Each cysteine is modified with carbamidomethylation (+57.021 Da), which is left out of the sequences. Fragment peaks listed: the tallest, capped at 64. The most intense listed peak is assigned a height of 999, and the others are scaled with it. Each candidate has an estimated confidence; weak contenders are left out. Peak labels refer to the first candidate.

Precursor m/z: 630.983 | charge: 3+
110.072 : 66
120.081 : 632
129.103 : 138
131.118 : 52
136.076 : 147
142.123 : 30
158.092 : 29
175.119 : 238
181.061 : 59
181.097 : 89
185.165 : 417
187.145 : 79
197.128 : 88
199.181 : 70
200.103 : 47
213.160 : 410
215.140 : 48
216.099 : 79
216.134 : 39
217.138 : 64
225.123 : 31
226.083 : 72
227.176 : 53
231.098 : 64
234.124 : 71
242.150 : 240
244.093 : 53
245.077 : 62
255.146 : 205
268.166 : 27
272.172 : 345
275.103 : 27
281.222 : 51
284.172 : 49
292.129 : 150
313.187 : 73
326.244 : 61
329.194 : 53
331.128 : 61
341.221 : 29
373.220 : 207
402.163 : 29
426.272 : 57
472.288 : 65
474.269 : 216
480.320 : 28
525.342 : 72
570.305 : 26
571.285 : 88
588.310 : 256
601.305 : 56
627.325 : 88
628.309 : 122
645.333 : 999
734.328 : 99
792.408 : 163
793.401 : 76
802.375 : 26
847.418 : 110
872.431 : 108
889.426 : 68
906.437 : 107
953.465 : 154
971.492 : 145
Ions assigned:
* 175.12 = y1
* 272.17 = y2
* 373.22 = y3
* 474.27 = y4
* 588.31 = y5
* 645.33 = y6
* 792.41 = y7
* 906.44 = y8
* 213.16 = b2
* 326.24 = b3
* 525.34 = b5
* 158.09 = y1-NH3
* 255.15 = y2-NH3
* 570.31 = y5-H2O
* 571.29 = y5-NH3
* 627.33 = y6-H2O
* 628.31 = y6-NH3
* 889.43 = y8-NH3
* 185.17 = a2
* 199.18 = internal LL-CO
* 200.10 = internal QA
* 216.10 = internal SQ
* 227.18 = internal LL
* 242.15 = internal LQ
* 244.09 = internal QD
* 245.08 = internal DE
* 313.19 = internal LQA
* 331.13 = internal SQD
* 402.16 = internal ASQD
* 426.27 = internal LLQA
* 120.08 = imm(F)
Best candidate: VLLQASQDENFGNTTPR as its M+1 isotope - good
Molecular formula: C80H128N24O29
Calculated monoisotopic mass: 1888.9279 Da
Observed mass: 1889.927 Da (M+1 peak)
Order taken from the database: V1-L2, Q4-A5, S6-E9

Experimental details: The sample was prepared from Homo sapiens. The protein sample was treated with trypsin for digestion. Note that fragmentation was by HCD.